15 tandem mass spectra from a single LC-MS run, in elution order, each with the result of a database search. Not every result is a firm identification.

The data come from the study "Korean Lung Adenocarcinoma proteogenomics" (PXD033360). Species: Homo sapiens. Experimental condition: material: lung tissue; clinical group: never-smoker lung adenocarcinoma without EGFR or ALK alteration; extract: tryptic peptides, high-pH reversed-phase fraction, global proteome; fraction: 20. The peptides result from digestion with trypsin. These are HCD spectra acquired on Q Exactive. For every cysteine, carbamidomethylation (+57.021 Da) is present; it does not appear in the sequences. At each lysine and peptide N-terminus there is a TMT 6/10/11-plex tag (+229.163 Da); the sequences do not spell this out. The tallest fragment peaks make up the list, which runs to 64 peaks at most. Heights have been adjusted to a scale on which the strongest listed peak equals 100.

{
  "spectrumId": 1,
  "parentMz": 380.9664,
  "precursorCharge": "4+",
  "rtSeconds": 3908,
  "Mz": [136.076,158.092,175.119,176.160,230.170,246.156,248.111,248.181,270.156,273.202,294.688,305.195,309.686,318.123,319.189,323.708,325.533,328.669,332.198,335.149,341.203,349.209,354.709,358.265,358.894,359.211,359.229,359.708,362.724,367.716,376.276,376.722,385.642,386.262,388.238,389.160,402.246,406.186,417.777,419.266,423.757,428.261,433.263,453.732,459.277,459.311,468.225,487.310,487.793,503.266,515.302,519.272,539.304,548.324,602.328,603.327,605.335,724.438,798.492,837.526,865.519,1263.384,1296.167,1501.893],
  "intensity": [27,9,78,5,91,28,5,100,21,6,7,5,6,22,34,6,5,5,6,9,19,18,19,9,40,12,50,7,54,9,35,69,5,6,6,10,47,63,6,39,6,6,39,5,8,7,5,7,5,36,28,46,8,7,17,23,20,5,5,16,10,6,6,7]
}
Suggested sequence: RGHTALHLACR (firm)
Precursor error: +0.5 ppm
Source protein: NF-kappa-B inhibitor beta (NFKBIB, Q15653)
Peak annotations: intact tag (230.170), y1 (175.119), b5++ (376.722), y3 (406.186), y4 (519.272), b6++ (433.263), y2-NH3 (318.123), b4++ (341.203), a6 (837.526), b6 (865.519), y3-NH3 (389.160), b5-H2O++ (367.716), y2 (335.149), y1-NH3 (158.092), b4-H2O++ (332.198), y5++ (328.669)

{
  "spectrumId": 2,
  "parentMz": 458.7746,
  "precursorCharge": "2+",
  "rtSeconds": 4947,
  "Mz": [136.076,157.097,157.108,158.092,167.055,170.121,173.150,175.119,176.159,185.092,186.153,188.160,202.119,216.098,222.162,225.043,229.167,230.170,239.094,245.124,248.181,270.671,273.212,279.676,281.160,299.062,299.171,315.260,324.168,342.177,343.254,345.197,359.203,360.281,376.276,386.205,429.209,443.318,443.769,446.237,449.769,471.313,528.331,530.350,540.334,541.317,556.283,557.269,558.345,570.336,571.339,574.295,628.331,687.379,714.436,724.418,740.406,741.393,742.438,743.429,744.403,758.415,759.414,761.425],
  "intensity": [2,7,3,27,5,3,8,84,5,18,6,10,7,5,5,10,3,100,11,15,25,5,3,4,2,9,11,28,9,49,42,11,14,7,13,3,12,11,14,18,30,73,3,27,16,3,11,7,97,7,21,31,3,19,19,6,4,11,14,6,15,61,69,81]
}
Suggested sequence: unassigned

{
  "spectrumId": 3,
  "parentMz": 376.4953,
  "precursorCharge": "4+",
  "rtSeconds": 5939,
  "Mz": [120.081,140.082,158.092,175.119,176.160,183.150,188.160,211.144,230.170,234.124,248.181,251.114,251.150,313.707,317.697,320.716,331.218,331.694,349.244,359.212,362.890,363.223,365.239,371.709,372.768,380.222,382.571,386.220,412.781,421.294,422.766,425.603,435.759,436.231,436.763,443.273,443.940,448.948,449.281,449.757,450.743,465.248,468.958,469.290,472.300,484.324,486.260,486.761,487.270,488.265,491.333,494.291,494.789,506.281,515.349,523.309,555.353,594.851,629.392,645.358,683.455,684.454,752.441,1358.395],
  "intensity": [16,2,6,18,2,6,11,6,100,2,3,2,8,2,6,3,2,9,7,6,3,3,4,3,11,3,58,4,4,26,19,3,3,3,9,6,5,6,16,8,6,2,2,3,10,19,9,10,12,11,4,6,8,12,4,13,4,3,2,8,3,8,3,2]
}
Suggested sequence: REFPLKVR (tentative)
Peak annotations: intact tag (230.170), y5++ (421.294), y1 (175.119), immonium F (120.081), y4++ (372.768), b5++ (436.763), b3++ (331.694), b3-NH3 (645.358), y1-NH3 (158.092), y5-NH3++ (412.781), b4++ (380.222), b4-NH3++ (371.709)

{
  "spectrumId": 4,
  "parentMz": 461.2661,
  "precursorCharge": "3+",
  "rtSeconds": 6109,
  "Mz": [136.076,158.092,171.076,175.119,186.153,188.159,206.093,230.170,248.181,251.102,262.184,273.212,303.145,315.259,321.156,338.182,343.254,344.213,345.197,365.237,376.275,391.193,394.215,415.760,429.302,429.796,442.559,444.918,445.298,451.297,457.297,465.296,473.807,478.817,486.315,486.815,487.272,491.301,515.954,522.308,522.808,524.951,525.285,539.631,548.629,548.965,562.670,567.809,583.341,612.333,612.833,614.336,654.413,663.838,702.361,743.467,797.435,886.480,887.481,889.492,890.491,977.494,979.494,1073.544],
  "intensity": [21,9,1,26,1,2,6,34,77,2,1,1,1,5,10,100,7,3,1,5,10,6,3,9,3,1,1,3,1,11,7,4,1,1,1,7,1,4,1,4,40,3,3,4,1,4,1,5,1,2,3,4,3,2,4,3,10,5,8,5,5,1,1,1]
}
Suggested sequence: not identified

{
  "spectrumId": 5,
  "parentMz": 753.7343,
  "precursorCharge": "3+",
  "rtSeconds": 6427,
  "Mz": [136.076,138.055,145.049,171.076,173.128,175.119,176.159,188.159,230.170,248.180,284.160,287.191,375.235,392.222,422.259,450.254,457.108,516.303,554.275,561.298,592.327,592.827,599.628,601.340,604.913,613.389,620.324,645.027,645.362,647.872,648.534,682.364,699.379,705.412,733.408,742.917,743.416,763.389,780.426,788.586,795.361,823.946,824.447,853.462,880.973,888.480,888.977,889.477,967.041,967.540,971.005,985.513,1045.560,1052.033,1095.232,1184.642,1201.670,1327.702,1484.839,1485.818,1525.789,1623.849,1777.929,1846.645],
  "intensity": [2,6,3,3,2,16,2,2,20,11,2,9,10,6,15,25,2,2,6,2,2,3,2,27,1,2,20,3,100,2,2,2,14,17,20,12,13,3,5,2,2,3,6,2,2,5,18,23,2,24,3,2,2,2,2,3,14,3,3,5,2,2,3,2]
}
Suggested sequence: no peptide assigned

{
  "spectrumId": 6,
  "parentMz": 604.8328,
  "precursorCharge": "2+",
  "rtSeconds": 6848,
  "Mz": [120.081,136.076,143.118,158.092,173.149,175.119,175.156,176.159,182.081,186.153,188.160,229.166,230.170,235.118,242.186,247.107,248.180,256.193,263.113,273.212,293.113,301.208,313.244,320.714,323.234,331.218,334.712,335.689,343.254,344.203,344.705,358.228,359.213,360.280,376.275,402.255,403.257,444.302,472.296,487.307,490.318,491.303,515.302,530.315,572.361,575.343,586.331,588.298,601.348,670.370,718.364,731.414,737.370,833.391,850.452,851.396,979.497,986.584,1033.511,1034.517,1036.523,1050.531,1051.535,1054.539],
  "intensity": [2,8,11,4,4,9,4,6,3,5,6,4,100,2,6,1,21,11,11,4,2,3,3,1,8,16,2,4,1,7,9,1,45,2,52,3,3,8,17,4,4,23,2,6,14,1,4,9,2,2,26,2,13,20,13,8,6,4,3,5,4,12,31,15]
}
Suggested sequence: no confident match

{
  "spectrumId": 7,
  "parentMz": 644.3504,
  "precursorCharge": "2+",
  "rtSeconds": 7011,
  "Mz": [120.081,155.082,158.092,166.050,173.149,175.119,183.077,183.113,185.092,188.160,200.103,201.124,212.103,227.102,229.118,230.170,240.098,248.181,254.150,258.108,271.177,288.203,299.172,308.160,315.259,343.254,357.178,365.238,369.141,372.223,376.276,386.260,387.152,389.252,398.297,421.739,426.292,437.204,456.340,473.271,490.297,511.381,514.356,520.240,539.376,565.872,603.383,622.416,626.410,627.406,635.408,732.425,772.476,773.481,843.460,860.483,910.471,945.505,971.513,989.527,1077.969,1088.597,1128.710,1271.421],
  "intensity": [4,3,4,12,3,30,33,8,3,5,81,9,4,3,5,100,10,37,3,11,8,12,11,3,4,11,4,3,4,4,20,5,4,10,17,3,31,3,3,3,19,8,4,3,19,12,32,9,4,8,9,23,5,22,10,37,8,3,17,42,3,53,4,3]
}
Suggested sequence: unknown

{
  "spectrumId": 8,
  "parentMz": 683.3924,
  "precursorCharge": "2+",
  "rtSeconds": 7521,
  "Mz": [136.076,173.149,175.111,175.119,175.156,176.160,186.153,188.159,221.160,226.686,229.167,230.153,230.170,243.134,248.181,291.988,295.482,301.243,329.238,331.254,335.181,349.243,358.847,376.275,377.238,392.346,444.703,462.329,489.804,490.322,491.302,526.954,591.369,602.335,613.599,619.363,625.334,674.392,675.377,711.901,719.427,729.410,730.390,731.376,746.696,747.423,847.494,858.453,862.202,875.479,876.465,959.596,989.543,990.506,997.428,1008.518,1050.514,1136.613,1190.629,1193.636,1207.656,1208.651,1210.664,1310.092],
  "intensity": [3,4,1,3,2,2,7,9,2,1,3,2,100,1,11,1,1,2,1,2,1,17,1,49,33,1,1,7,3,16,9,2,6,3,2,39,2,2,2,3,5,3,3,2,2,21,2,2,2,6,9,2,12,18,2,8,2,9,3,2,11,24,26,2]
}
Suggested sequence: no reliable match

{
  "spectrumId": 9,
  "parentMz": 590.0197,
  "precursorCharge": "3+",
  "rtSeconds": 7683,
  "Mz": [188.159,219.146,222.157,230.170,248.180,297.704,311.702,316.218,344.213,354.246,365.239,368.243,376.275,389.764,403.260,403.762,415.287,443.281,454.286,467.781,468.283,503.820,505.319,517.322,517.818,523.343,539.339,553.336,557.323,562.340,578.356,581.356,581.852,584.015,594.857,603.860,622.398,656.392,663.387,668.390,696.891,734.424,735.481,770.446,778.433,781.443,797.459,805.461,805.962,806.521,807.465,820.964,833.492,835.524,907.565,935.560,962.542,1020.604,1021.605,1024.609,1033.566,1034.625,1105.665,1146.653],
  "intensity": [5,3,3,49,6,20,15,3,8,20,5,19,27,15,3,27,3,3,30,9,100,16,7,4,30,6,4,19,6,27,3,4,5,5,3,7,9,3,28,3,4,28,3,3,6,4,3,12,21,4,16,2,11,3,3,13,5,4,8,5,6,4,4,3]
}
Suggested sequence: HMKIHTGEK (speculative) / HKMIHTGEK (speculative)
Another sequence also explains some of the peaks.
Peak annotations (best match): intact tag (230.170), y4 (663.387), y1 (376.275), y3 (562.340), b5++ (553.336), b6++ (603.860), y2 (505.319), precursor-H2O+++ (584.015), b5 (1105.665), b8++ (696.891), b6-H2O++ (594.857)

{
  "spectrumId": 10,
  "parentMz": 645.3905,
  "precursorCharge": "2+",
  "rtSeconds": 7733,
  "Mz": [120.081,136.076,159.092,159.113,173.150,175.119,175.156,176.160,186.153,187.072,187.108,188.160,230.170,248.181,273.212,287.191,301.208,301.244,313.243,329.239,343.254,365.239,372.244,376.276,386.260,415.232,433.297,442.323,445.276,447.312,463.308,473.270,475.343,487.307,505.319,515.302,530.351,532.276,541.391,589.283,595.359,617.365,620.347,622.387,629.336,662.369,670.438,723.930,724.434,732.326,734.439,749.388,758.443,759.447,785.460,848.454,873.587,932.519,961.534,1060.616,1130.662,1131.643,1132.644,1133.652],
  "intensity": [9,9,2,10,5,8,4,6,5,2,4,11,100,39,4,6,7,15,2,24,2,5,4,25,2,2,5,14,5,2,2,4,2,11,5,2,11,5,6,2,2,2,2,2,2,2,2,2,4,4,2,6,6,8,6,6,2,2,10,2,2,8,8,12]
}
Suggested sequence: VLEVDEK (tentative) / VLVEDEK (speculative)
Two adjacent residues could be the other way round.
Peak annotations (best match): intact tag (230.170), y1 (376.276), b1 (329.239), a1 (301.244), b2 (442.323), y2-H2O (487.307), y6 (961.534), b5 (785.460), y5 (848.454), y2 (505.319), b4 (670.438), y3 (620.347)

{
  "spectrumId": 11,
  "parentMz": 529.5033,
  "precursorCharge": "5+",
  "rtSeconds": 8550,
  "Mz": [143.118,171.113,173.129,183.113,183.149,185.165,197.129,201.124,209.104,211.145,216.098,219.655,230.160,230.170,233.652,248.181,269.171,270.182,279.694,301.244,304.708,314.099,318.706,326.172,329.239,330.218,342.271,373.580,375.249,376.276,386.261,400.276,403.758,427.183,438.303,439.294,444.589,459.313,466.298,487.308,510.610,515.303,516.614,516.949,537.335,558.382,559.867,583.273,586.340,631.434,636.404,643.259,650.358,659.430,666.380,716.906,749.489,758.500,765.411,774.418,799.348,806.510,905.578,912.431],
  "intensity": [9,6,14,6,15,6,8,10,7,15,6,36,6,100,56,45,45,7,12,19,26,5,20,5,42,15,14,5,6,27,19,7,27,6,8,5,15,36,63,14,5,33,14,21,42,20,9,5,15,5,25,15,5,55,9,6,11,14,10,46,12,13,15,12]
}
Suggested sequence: none found

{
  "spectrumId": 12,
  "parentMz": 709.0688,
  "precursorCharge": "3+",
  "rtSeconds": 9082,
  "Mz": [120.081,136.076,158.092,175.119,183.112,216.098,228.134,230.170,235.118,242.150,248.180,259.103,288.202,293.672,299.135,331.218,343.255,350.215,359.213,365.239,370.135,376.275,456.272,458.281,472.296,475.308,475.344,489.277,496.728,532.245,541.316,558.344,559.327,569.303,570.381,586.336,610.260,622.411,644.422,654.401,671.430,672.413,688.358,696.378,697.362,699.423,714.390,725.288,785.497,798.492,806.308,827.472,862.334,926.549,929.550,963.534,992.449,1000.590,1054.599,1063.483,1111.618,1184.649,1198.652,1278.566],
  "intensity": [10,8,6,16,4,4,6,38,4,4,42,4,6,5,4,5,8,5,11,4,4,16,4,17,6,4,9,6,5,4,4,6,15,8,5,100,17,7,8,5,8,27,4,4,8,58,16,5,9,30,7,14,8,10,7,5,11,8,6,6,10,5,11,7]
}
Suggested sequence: none found

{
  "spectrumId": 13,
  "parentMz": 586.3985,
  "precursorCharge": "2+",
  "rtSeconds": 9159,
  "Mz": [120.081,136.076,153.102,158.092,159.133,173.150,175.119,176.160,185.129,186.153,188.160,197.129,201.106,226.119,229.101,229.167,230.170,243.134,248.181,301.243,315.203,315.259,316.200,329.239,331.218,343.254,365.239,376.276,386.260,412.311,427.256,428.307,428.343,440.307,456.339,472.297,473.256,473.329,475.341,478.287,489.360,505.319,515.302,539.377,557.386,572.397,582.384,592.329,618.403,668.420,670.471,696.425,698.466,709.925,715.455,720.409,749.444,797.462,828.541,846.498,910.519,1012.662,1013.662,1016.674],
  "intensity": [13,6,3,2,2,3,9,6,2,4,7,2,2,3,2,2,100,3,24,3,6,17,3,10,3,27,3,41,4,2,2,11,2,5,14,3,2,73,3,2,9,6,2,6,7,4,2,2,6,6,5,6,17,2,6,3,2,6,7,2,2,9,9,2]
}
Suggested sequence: no confident match

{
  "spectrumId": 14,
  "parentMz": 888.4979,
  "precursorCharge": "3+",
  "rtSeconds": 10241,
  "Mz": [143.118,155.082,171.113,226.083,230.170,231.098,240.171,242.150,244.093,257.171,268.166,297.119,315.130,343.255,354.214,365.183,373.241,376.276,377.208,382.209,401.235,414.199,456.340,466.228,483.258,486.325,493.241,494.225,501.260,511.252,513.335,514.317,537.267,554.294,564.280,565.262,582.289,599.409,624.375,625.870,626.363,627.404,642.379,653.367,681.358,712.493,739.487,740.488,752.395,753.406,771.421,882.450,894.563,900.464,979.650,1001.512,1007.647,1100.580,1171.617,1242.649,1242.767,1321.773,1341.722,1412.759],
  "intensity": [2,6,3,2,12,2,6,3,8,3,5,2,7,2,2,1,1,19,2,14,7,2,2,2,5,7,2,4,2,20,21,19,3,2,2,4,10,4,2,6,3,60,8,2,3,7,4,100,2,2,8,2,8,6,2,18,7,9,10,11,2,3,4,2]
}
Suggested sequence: no reliable match

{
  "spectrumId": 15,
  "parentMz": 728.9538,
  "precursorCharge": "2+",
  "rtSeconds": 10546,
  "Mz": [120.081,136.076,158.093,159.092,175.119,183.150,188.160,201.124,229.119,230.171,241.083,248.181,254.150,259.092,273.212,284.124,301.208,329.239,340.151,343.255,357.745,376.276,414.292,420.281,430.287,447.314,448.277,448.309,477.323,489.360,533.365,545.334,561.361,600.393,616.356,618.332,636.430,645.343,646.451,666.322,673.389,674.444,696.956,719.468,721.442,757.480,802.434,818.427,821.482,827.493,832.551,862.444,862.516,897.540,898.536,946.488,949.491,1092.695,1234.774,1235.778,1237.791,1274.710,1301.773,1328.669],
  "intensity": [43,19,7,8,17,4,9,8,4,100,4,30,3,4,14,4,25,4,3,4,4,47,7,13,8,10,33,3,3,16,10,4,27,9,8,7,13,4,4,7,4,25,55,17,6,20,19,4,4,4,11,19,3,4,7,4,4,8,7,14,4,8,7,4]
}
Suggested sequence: AFLLM(+15.99)FIK (good)
Precursor error: +0.1 ppm
Source protein: Lipopolysaccharide-responsive and beige-like anchor protein (LRBA, P50851)
Peak annotations: intact tag (230.171), precursor-CH4SO++ (696.956), y1 (376.276), immonium F (120.081), b2 (448.277), b3 (561.361), b1 (301.208), b4 (674.444), b5-CH4SO (757.480), y4-CH4SO (719.468), y2 (489.360), a1 (273.212), y3 (636.430), a2 (420.281), y5-CH4SO (832.551), a3 (533.365), b5 (821.482), a4 (646.451)